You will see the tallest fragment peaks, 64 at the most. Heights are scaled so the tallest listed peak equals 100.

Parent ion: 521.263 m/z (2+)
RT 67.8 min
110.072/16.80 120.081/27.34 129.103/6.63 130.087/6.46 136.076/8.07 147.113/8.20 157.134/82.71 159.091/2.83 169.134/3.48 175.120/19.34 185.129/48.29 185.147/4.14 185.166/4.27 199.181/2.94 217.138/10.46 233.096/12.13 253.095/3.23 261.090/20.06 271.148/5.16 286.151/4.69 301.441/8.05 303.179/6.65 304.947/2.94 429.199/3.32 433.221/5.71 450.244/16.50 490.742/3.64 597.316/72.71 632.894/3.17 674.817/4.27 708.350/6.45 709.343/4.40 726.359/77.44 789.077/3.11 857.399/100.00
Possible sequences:
1) ALMEFFQR - 0.99
Chemical formula: C48H72N12O12S
Calculated mass: 1040.5113 Da
Intensity explained: 82%
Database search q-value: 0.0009
Protein match: Rho GTPase-activating protein 18 isoform X1 (arhgap18, A0AC58I7B0)
Neutral mass: 1040.511 Da
Order taken from the database: A1-L2
Peak identities: 175.12 (y1 +R); 303.18 (y2 +Q); 450.24 (y3 +F); 597.32 (y4 +F); 726.36 (y5 +E); 857.40 (y6 +M); 429.20 (y6++); 185.13 (b2 +AL); 286.15 (y2-NH3); 433.22 (y3-NH3); 708.35 (y5-H2O); 157.13 (a2); 233.10 (int ME-CO); 261.09 (int ME); 120.08 (Imm-F)

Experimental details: Sample organism: Danio rerio. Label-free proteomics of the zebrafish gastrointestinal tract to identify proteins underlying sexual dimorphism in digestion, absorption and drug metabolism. GI tract homogenized in 1% SDS with sonication; proteins run ~2 cm into 12% SDS-PAGE, in-gel reduction, alkylation and trypsin digestion; peptides extracted with formic acid/acetonitrile; label-free LC-MS/MS on Q Exactive HF. Recorded for this sample: material: gastrointestinal tract. Cleaved with trypsin. The mass spectrometer used was Q Exactive HF, with HCD as the fragmentation method.